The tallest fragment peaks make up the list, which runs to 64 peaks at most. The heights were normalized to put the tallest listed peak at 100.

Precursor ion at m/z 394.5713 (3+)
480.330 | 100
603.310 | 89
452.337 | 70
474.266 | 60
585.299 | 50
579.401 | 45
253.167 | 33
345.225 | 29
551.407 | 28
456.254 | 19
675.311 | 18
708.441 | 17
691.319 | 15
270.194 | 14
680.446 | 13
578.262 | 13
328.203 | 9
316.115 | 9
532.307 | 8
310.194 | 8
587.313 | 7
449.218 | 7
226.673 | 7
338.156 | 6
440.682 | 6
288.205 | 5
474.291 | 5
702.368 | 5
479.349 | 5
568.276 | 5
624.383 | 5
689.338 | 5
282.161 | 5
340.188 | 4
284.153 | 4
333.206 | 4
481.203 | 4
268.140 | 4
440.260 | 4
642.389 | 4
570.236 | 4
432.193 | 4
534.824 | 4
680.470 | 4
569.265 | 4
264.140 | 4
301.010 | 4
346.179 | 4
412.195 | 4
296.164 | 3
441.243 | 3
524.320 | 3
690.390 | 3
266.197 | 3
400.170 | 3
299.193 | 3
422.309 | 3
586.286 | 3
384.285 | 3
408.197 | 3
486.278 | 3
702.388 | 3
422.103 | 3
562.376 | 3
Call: LRPLVEEGLR (99%)
Modifications: none | Molecular formula: C52H92N16O15 | Precursor error: -0.6 ppm | Cleavages seen: 6 of 9 | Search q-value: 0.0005 | Source protein: Delta-aminolevulinic acid dehydratase (ALAD, P13716) | Species: Homo sapiens | Neutral mass: 1180.692 Da | Specificity: one end was not made by the enzyme | Order not fixed by the main ion series: L1-R2, P3-L4, L9-R10
What each peak is: y2 +LR at 288.205, y3 +G at 345.225, y4 +E at 474.266, y5 +E at 603.310, y6 +V at 702.388, b2 +LR at 270.194, b4 +PL at 480.330, b5 +V at 579.401, b6 +E at 708.441, y3-17 at 328.203, y4-18 at 456.254, y5-18 at 585.299, y5-17 at 586.286, b2-17 at 253.167, b5-17 at 562.376, a4 at 452.337, a5 at 551.407, a6 at 680.446, internal EEG at 316.115

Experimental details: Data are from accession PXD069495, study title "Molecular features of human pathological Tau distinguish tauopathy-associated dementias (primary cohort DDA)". In terms of species, the sample is from Homo sapiens. The sample: material: cerebral cortex; clinical group: chronic traumatic encephalopathy; extract: sarkosyl-insoluble fraction. enzyme=trypsin. Instrument = timsTOF Pro.